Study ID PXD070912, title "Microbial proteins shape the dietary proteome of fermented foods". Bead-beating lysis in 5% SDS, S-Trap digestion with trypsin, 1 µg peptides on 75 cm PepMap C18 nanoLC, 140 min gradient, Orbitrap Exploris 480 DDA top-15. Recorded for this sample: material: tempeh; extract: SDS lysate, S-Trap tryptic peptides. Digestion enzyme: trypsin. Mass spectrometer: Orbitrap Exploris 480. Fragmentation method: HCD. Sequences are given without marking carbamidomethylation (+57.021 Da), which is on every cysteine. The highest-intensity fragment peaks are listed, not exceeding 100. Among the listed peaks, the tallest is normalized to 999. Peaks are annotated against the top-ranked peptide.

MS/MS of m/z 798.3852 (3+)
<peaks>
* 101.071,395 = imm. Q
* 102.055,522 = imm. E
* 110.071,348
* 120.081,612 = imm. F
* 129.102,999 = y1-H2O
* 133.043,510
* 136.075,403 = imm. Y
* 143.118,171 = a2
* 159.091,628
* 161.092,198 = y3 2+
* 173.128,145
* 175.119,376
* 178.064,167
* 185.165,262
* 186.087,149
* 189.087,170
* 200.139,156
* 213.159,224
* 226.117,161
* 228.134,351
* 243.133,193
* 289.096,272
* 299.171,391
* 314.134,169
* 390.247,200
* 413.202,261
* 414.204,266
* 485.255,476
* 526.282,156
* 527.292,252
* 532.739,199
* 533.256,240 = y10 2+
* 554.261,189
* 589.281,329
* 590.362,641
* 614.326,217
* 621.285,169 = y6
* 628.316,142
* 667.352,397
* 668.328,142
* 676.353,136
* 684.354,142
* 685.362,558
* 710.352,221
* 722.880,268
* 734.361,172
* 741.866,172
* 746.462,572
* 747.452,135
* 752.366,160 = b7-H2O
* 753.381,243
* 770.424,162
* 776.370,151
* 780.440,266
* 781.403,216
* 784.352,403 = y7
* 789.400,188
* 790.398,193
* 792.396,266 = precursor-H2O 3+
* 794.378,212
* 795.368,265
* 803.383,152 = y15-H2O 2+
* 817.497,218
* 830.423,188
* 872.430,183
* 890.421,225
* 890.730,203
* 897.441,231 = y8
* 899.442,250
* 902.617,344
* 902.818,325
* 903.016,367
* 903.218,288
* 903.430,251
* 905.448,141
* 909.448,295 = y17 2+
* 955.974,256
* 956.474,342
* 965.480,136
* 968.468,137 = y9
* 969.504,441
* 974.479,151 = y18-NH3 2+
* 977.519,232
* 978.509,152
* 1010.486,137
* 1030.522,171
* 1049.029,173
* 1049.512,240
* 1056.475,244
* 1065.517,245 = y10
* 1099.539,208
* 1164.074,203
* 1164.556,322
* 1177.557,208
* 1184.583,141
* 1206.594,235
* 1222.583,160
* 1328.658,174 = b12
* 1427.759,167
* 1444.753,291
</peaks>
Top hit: GLEEFPPKSN[Deamidated]LDPAIYGDQSSK
Est. probability: 35%
Measured neutral mass: 2392.134 Da